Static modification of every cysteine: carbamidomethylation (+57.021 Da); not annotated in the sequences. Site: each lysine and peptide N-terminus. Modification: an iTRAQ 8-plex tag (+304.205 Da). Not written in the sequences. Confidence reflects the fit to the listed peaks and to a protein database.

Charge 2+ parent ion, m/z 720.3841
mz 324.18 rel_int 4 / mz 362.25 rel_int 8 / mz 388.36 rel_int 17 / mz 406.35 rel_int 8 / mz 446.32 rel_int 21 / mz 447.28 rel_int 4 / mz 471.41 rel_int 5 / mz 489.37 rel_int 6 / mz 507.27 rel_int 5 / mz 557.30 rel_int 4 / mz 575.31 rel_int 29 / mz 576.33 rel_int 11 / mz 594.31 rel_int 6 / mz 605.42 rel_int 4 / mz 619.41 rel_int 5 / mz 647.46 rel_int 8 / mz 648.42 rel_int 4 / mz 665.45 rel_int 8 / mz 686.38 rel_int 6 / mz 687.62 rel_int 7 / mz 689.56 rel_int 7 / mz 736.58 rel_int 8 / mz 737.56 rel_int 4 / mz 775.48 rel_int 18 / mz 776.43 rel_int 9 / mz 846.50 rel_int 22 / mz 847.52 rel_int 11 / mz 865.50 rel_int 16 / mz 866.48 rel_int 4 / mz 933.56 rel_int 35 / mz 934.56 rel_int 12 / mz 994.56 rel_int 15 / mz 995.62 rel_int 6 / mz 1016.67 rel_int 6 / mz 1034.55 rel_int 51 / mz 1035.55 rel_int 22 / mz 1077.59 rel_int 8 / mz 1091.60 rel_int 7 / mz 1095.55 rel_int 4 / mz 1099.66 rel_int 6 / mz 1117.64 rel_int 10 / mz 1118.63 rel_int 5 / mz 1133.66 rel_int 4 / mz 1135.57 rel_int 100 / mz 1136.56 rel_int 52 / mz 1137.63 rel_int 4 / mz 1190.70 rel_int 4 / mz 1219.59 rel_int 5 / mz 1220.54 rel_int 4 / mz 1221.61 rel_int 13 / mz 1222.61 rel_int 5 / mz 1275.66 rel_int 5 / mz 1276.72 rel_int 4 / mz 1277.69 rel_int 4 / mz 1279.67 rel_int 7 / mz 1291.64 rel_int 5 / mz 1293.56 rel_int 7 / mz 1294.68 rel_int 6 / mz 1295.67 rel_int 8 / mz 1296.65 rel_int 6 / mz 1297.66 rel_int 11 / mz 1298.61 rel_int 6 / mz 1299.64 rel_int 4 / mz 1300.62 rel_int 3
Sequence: TTSAAEETIGR
ID confidence: 0.99
Mods: only the fixed ones; Molecular formula: C52[13C]7H102N17[15N]O23; Calculated monoisotopic mass: 1438.7570 Da; Matched intensity: 50%
Fragment annotation:
mz 324.18 rel_int 4 label unassigned / mz 362.25 rel_int 8 label unassigned / mz 388.36 rel_int 17 label y7++ / mz 406.35 rel_int 8 label b1 / mz 446.32 rel_int 21 label y4 / mz 447.28 rel_int 4 label y4 isotope / mz 471.41 rel_int 5 label unassigned / mz 489.37 rel_int 6 label b2-H2O / mz 507.27 rel_int 5 label b2 / mz 557.30 rel_int 4 label y5-H2O / mz 575.31 rel_int 29 label y5 / mz 576.33 rel_int 11 label unassigned / mz 594.31 rel_int 6 label b3 / mz 605.42 rel_int 4 label unassigned / mz 619.41 rel_int 5 label unassigned / mz 647.46 rel_int 8 label b4-H2O / mz 648.42 rel_int 4 label unassigned / mz 665.45 rel_int 8 label b4 / mz 686.38 rel_int 6 label y6-H2O / mz 687.62 rel_int 7 label unassigned / mz 689.56 rel_int 7 label unassigned / mz 736.58 rel_int 8 label b5 / mz 737.56 rel_int 4 label b5 isotope / mz 775.48 rel_int 18 label y7 / mz 776.43 rel_int 9 label y7 isotope / mz 846.50 rel_int 22 label y8 / mz 847.52 rel_int 11 label unassigned / mz 865.50 rel_int 16 label b6 / mz 866.48 rel_int 4 label b6 isotope / mz 933.56 rel_int 35 label y9 / mz 934.56 rel_int 12 label y9 isotope / mz 994.56 rel_int 15 label b7 / mz 995.62 rel_int 6 label b7 isotope / mz 1016.67 rel_int 6 label unassigned / mz 1034.55 rel_int 51 label y10 / mz 1035.55 rel_int 22 label y10 isotope / mz 1077.59 rel_int 8 label b8-H2O / mz 1091.60 rel_int 7 label unassigned / mz 1095.55 rel_int 4 label b8 / mz 1099.66 rel_int 6 label unassigned / mz 1117.64 rel_int 10 label unassigned / mz 1118.63 rel_int 5 label unassigned / mz 1133.66 rel_int 4 label unassigned / mz 1135.57 rel_int 100 label unassigned / mz 1136.56 rel_int 52 label unassigned / mz 1137.63 rel_int 4 label unassigned / mz 1190.70 rel_int 4 label b9-H2O / mz 1219.59 rel_int 5 label unassigned / mz 1220.54 rel_int 4 label unassigned / mz 1221.61 rel_int 13 label unassigned / mz 1222.61 rel_int 5 label unassigned / mz 1275.66 rel_int 5 label unassigned / mz 1276.72 rel_int 4 label unassigned / mz 1277.69 rel_int 4 label unassigned / mz 1279.67 rel_int 7 label unassigned / mz 1291.64 rel_int 5 label unassigned / mz 1293.56 rel_int 7 label unassigned / mz 1294.68 rel_int 6 label unassigned / mz 1295.67 rel_int 8 label unassigned / mz 1296.65 rel_int 6 label unassigned / mz 1297.66 rel_int 11 label unassigned / mz 1298.61 rel_int 6 label unassigned / mz 1299.64 rel_int 4 label unassigned / mz 1300.62 rel_int 3 label unassigned

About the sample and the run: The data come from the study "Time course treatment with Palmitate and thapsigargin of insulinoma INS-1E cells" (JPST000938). The sample was taken from Rattus rattus. Rat INS-1E insulinoma cells were treated with palmitate or thapsigargin over a time course (0, 4, 16, 24 h) in biological duplicate, each set labelled with iTRAQ 8-plex. The study maps the beta-cell proteome response to lipotoxicity and ER stress. Conditions of this sample: material: INS-1E insulinoma cells; strain: INS-1E. enzyme=trypsin. The peptide ions were fragmented by CID; the mass spectrometer was LTQ Orbitrap Velos. Low-resolution MS/MS; allow 0.5 m/z on fragment masses.